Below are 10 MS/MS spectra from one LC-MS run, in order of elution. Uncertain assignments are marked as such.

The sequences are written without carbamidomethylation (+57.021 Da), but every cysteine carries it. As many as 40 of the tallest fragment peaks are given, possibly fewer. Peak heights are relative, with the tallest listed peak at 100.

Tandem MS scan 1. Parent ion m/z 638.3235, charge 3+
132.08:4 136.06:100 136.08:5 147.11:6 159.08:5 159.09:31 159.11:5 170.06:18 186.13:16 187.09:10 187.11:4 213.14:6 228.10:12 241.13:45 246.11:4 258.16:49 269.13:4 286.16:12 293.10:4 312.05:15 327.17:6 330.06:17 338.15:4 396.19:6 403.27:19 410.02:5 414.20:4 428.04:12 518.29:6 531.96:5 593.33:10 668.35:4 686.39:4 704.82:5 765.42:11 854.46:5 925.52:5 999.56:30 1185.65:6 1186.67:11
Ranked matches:
  WVSASVSVGS(+79.97)QKVDAGKK, fair, 70%
  WVSASVS(+79.97)VGSQKVDAGKK, speculative, 20%
Fragment ions, taking the likeliest candidate: 147.11 = y1; 159.09 = Imm-W; 228.10 = internal SAS-H2O; 246.11 = internal SAS; 258.16 = a2; 286.16 = b2; 403.27 = y4; 518.29 = y5; 593.33 = y12-H3PO4(2+); 686.39 = y14-H3PO4(2+); 765.42 = y16-H3PO4(2+); 999.56 = y10-H3PO4; 1185.65 = y12-H3PO4

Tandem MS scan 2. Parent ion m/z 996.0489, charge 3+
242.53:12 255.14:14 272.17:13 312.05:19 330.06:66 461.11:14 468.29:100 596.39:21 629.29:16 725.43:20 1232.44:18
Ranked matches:
  VREEDYDDEY(+79.97)DDDDYEDEKPVPR, speculative, 25%
  VREEDYDDEYDDDDY(+79.97)EDEKPVPR, speculative, 20%
  VREEDY(+79.97)DDEYDDDDYEDEKPVPR, speculative, 15%
  none of these, tentative, 40%
Fragment ions, taking the likeliest candidate: 255.14 = y2-NH3; 272.17 = y2; 468.29 = y4; 596.39 = y5; 629.29 = b5; 725.43 = y6

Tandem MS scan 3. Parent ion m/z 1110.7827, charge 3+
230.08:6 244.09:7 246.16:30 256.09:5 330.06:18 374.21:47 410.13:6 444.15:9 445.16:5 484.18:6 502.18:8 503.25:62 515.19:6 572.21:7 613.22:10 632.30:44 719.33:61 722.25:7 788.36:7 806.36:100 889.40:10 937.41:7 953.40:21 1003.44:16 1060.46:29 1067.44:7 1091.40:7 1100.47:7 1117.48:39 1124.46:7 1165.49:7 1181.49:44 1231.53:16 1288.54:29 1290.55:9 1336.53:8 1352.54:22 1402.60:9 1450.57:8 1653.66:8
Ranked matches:
  NASNDQSGEGMLGAGTGMDANGNGGNM(+15.99)SSEEQAR, good, 90%
Fragment ions: 230.08 = internal ND; 244.09 = internal DQ; 246.16 = y2; 256.09 = b3-NH3; 374.21 = y3; 445.16 = internal SNDQ; 484.18 = b5-H2O; 502.18 = b5; 503.25 = y4; 613.22 = b6-NH3; 632.30 = y5; 719.33 = y6; 788.36 = y7-H2O; 806.36 = y7; 889.40 = y8-CH4SO; 953.40 = y8; 1003.44 = y9-CH4SO; 1060.46 = y10-CH4SO; 1067.44 = y9; 1091.40 = b11; 1117.48 = y11-CH4SO; 1124.46 = y10; 1181.49 = y11; 1231.53 = y12-CH4SO; 1288.54 = y13-CH4SO; 1352.54 = y13; 1402.60 = y14-CH4SO

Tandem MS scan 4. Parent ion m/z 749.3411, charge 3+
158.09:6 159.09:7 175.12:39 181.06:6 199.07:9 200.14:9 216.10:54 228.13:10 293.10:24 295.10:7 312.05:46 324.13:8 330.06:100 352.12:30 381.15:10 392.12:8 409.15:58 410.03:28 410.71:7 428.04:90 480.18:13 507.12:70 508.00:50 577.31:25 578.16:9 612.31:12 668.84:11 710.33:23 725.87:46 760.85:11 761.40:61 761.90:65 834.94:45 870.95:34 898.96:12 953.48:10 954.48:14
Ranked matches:
  (-17.03)-QNS(+79.97)GGAFANINRPVSGATHER, good, 90%
Fragment ions: 158.09 = y1-NH3; 175.12 = y1; 216.10 = internal SGA; 295.10 = b3-H3PO4; 352.12 = b4-H3PO4; 409.15 = b5-H3PO4; 480.18 = b6-H3PO4; 507.12 = b5; 578.16 = b6; 612.31 = y11(2+); 725.87 = y13(2+); 761.40 = y14(2+); 761.90 = y14(2+) M+1; 834.94 = y15(2+); 898.96 = y17(2+); 953.48 = y9

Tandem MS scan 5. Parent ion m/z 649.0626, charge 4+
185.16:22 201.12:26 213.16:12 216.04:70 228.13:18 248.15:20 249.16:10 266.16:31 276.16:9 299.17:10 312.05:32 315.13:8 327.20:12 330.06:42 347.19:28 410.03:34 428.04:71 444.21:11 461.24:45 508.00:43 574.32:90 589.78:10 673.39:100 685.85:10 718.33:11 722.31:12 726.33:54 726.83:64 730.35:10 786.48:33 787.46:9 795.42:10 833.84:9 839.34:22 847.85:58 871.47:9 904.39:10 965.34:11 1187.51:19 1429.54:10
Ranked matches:
  HKAEYTPHVDTGDY(+79.97)IIVLNAEK, firm, 98%
Fragment ions: 185.16 = internal IV-CO; 213.16 = internal IV; 216.04 = Imm-Y(ph); 228.13 = internal LN; 248.15 = b2-H2O; 266.16 = b2; 276.16 = y2; 299.17 = internal LNA; 315.13 = internal NAE; 327.20 = internal VLN; 347.19 = y3; 444.21 = y4-NH3; 461.24 = y4; 574.32 = y5; 589.78 = b10(2+); 673.39 = y6; 726.33 = b13(2+); 726.83 = b13(2+) M+1; 730.35 = b6; 786.48 = y7; 839.34 = b14-NH3(2+); 847.85 = b14(2+); 904.39 = b15(2+)

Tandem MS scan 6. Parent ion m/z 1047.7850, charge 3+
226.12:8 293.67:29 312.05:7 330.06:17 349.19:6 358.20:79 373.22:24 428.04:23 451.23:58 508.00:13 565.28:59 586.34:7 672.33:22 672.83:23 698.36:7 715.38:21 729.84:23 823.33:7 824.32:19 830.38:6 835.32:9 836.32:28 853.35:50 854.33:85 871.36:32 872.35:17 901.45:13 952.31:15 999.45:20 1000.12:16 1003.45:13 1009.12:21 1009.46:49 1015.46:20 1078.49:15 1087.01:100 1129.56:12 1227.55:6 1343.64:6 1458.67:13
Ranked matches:
  QS(+79.97)SERDADPQINFDDVDLDADEGRPTR, tentative, 45%
  QSS(+79.97)ERDADPQINFDDVDLDADEGRPTR, tentative, 45%
Fragment ions, taking the likeliest candidate: 226.12 = internal PQ; 293.67 = y5(2+); 349.19 = y6-H2O(2+); 358.20 = y6(2+); 373.22 = y3; 451.23 = y8(2+); 565.28 = y10(2+); 586.34 = y5; 672.33 = y12(2+); 672.83 = y12(2+) M+1; 698.36 = y6-NH3; 715.38 = y6; 729.84 = y13(2+); 871.36 = b8-H3PO4; 901.45 = y8; 952.31 = b8-NH3; 999.45 = y9-NH3; 1078.49 = y19-NH3(2+); 1087.01 = y19(2+); 1129.56 = y10; 1227.55 = y11-NH3; 1343.64 = y12; 1458.67 = y13

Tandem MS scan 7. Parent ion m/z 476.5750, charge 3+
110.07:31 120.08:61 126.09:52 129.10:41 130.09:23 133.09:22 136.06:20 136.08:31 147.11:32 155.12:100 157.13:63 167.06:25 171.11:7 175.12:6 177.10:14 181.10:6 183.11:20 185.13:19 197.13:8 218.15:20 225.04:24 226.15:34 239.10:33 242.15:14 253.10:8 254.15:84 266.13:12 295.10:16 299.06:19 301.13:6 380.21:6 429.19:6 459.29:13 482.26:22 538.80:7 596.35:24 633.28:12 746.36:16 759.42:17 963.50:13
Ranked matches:
  S(+79.97)LALGFYHQLAK, firm, 99%
Fragment ions: 110.07 = Imm-H; 120.08 = Imm-F; 129.10 = y1-H2O; 130.09 = y1-NH3; 136.08 = Imm-Y; 147.11 = y1; 157.13 = internal LA-CO; 171.11 = internal LG; 183.11 = b2-H3PO4; 185.13 = internal LA; 218.15 = y2; 242.15 = internal QL; 253.10 = a2; 254.15 = b3-H3PO4; 266.13 = internal HQ; 301.13 = internal YH; 380.21 = y6(2+); 429.19 = internal YHQ; 459.29 = y4; 482.26 = y8(2+); 538.80 = y9(2+); 596.35 = y5; 759.42 = y6; 963.50 = y8

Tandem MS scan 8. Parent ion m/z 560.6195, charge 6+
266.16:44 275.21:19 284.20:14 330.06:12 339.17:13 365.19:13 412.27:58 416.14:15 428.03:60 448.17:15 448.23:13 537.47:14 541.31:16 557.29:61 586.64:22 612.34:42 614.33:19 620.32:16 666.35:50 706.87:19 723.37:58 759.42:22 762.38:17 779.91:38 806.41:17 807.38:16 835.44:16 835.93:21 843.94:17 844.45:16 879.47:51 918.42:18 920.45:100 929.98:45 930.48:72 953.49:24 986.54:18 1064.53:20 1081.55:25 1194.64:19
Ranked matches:
  GENDSGSTEVQVALLTAQINHLQGHFAEHKK, firm, 99%
Fragment ions: 266.16 = internal HK; 275.21 = y2; 284.20 = internal VAL; 365.19 = internal INH; 412.27 = y3; 416.14 = b4; 541.31 = y4; 586.64 = y15(3+); 612.34 = y5; 620.32 = y16(3+); 666.35 = y11(2+); 723.37 = y12(2+); 759.42 = y6; 779.91 = y13(2+); 835.44 = y14-NH3(2+); 843.94 = y14(2+); 879.47 = y15(2+); 929.98 = y16(2+); 930.48 = y16(2+) M+1; 953.49 = y8; 986.54 = y17(2+); 1064.53 = y9-NH3; 1081.55 = y9; 1194.64 = y10

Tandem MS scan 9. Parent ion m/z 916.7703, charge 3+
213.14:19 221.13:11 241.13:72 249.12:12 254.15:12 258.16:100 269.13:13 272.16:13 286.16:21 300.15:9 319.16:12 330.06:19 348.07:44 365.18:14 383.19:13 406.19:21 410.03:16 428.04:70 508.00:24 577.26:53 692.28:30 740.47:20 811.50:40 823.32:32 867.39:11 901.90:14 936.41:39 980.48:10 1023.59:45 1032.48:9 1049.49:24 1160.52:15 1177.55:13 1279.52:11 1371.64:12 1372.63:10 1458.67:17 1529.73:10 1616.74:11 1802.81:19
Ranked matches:
  WVEGLTFIGESASGHQILMDGNSGDK, firm, 99%
Fragment ions: 221.13 = internal TF-CO; 249.12 = internal TF; 254.15 = internal GLT-H2O; 258.16 = a2; 272.16 = internal GLT; 286.16 = b2; 300.15 = internal EGL; 319.16 = y3; 406.19 = y4; 577.26 = y6; 692.28 = y7; 823.32 = y8; 901.90 = y18(2+); 936.41 = y9; 1049.49 = y10; 1160.52 = y11-NH3; 1177.55 = y11; 1371.64 = y13; 1458.67 = y14; 1616.74 = y16; 1802.81 = y18

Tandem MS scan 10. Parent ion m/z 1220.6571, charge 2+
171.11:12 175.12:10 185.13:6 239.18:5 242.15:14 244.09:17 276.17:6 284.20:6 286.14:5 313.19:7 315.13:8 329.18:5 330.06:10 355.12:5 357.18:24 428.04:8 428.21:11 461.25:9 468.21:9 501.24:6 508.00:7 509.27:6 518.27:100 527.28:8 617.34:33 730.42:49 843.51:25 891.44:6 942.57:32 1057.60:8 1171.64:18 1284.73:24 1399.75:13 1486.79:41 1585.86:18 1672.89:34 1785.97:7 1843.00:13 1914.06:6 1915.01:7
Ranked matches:
  VALQDAGLSVSDINDVILVGGQTR, firm, 99%
Fragment ions: 171.11 = b2; 175.12 = y1; 185.13 = internal AL; 242.15 = internal LQ; 244.09 = internal QD; 276.17 = y2; 284.20 = b3; 313.19 = internal ALQ; 315.13 = internal QDA; 329.18 = internal AGLS; 357.18 = internal LQD; 428.21 = internal ALQD; 461.25 = y4; 501.24 = y5-NH3; 509.27 = b5-H2O; 518.27 = y5; 527.28 = b5; 617.34 = y6; 730.42 = y7; 843.51 = y8; 942.57 = y9; 1057.60 = y10; 1171.64 = y11; 1284.73 = y12; 1399.75 = y13; 1486.79 = y14; 1585.86 = y15; 1672.89 = y16; 1785.97 = y17; 1843.00 = y18

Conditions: Sample species: Klebsiella pneumoniae. Experimental condition: extract: phosphopeptide enrichment. Enzyme: trypsin. The experiment used TripleTOF 5600 as its mass spectrometer.